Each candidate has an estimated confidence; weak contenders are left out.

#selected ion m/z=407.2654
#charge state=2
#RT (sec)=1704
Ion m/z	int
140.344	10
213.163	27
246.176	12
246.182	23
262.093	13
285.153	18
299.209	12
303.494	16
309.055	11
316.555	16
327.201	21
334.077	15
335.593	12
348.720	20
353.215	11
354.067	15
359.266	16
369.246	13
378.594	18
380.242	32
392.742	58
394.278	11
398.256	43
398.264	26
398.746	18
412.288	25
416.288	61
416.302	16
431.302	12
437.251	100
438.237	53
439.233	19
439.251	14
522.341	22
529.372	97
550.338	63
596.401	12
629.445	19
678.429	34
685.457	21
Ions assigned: 246.18 [y2] | 285.15 [b3] | 299.21 [int(GIK)] | 327.20 [int(GVLG)] | 359.27 [y3] | 398.26 [parent-H2O^2+] | 416.29 [y4] | 437.25 [b5-H2O] | 438.24 [b5-NH3] | 529.37 [y5] | 550.34 [b6-H2O] | 678.43 [b7-H2O] | 685.46 [y7]
Rank 1: QGVLGIKV (99%)
Modifications: none; Elemental formula: C37H68N10O10; Calculated mass: 812.5120 Da; Precursor error: +5.2 ppm; Matched intensity: 53%; Bond coverage: 5 of 7; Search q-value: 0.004; Protein: Small ribosomal subunit protein uS3 (Rps3, P62908); Location: 179-186; Residues the ladder does not order: G2-V3, K7-V8

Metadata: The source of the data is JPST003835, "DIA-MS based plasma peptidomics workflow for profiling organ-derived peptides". Source species: Mus musculus. Sample conditions: material: plasma; extract: endogenous peptide extract. Was there a digestion step? No, the peptides were measured without protease treatment. Mass spectrometer used: timsTOF HT.